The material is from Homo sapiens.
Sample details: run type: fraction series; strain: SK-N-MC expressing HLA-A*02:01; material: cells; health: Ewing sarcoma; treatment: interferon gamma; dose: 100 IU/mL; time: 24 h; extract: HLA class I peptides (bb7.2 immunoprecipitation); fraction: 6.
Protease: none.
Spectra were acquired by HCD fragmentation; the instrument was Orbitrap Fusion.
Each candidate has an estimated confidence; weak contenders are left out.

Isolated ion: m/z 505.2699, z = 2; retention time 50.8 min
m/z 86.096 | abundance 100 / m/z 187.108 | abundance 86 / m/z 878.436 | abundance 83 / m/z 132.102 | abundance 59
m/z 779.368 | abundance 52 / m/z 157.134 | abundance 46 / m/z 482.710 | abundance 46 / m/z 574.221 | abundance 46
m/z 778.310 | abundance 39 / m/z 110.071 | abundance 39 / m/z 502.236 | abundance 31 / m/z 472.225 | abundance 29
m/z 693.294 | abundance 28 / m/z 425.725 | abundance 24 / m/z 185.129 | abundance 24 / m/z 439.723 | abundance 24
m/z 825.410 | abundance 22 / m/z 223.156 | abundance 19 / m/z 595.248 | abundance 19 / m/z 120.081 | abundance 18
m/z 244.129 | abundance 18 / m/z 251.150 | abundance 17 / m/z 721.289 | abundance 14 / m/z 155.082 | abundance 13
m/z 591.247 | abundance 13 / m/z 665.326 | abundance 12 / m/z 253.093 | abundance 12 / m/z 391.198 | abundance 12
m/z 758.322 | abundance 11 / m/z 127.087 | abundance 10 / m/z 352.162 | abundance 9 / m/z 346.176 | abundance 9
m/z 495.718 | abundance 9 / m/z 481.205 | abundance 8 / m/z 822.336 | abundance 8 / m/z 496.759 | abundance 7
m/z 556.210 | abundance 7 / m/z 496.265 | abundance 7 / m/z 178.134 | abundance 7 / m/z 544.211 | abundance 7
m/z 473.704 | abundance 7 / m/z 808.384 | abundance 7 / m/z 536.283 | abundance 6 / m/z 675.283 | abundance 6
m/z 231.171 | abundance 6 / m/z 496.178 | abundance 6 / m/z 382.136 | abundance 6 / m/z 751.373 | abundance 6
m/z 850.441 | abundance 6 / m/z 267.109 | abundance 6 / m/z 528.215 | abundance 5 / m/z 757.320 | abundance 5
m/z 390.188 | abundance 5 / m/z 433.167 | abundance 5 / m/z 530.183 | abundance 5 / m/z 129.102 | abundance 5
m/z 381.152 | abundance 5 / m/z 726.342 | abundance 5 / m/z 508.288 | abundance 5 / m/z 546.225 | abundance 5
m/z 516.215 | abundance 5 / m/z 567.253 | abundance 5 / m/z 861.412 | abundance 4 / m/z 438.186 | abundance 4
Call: ALVDHENVI 0.99
Mods: none
Chemical formula: C44H72N12O15
Monoisotopic mass: 1008.5240 Da
Share of listed intensity explained: 49%
Backbone bonds with an ion: 6 of 8
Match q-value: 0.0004
Protein's organism: Homo sapiens
Residues whose order the peaks leave open: A1-L2, D4-H5
Labelled peaks:
m/z 86.096 | abundance 100 | annotation immonium L/I / m/z 187.108 | abundance 86 | annotation unassigned / m/z 878.436 | abundance 83 | annotation b8 / m/z 132.102 | abundance 59 | annotation y1
m/z 779.368 | abundance 52 | annotation b7 / m/z 157.134 | abundance 46 | annotation a2 / m/z 482.710 | abundance 46 | annotation unassigned / m/z 574.221 | abundance 46 | annotation unassigned
m/z 778.310 | abundance 39 | annotation unassigned / m/z 110.071 | abundance 39 | annotation immonium H / m/z 502.236 | abundance 31 | annotation unassigned / m/z 472.225 | abundance 29 | annotation unassigned
m/z 693.294 | abundance 28 | annotation unassigned / m/z 425.725 | abundance 24 | annotation unassigned / m/z 185.129 | abundance 24 | annotation b2 / m/z 439.723 | abundance 24 | annotation b8++
m/z 825.410 | abundance 22 | annotation y7 / m/z 223.156 | abundance 19 | annotation unassigned / m/z 595.248 | abundance 19 | annotation unassigned / m/z 120.081 | abundance 18 | annotation unassigned
m/z 244.129 | abundance 18 | annotation unassigned / m/z 251.150 | abundance 17 | annotation unassigned / m/z 721.289 | abundance 14 | annotation unassigned / m/z 155.082 | abundance 13 | annotation unassigned
m/z 591.247 | abundance 13 | annotation unassigned / m/z 665.326 | abundance 12 | annotation b6 / m/z 253.093 | abundance 12 | annotation internal-DH / m/z 391.198 | abundance 12 | annotation unassigned
m/z 758.322 | abundance 11 | annotation unassigned / m/z 127.087 | abundance 10 | annotation unassigned / m/z 352.162 | abundance 9 | annotation internal-VDH / m/z 346.176 | abundance 9 | annotation unassigned
m/z 495.718 | abundance 9 | annotation unassigned / m/z 481.205 | abundance 8 | annotation internal-VDHE / m/z 822.336 | abundance 8 | annotation unassigned / m/z 496.759 | abundance 7 | annotation parent-NH3++
m/z 556.210 | abundance 7 | annotation unassigned / m/z 496.265 | abundance 7 | annotation parent-H2O++ / m/z 178.134 | abundance 7 | annotation unassigned / m/z 544.211 | abundance 7 | annotation unassigned
m/z 473.704 | abundance 7 | annotation unassigned / m/z 808.384 | abundance 7 | annotation y7-NH3 / m/z 536.283 | abundance 6 | annotation b5 / m/z 675.283 | abundance 6 | annotation unassigned
m/z 231.171 | abundance 6 | annotation y2 / m/z 496.178 | abundance 6 | annotation internal-DHEN / m/z 382.136 | abundance 6 | annotation internal-DHE / m/z 751.373 | abundance 6 | annotation a7
m/z 850.441 | abundance 6 | annotation a8 / m/z 267.109 | abundance 6 | annotation internal-HE / m/z 528.215 | abundance 5 | annotation unassigned / m/z 757.320 | abundance 5 | annotation unassigned
m/z 390.188 | abundance 5 | annotation b7++ / m/z 433.167 | abundance 5 | annotation unassigned / m/z 530.183 | abundance 5 | annotation unassigned / m/z 129.102 | abundance 5 | annotation unassigned
m/z 381.152 | abundance 5 | annotation internal-HEN / m/z 726.342 | abundance 5 | annotation y6 / m/z 508.288 | abundance 5 | annotation a5 / m/z 546.225 | abundance 5 | annotation unassigned
m/z 516.215 | abundance 5 | annotation unassigned / m/z 567.253 | abundance 5 | annotation unassigned / m/z 861.412 | abundance 4 | annotation b8-NH3 / m/z 438.186 | abundance 4 | annotation unassigned